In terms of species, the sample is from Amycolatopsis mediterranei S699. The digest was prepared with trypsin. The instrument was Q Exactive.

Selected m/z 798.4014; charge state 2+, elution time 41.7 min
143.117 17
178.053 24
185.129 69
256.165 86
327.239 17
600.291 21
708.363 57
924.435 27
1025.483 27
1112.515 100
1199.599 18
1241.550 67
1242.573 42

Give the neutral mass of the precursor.
Applying (m/z − 1.00728) × 2 yields 1594.788 Da.

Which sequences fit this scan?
{"LAAVESTTDGFELSR": 0.99}

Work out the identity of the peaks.
185.13 → b2
256.17 → b3
708.36 → y6
924.44 → y8
1025.48 → y9
1112.52 → y10
1241.55 → y11

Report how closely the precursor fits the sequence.
From the calculated m/z, 798.3992, an error of +2.7 ppm follows.

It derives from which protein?
ATP-dependent DNA helicase RecG (RAM_08900, A0A9R0NTF6), residues 626 to 640.

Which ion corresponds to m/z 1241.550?
m/z 1241.550 represents y11, namely the last 11 residues (ESTTDGFELSR), charge 1+.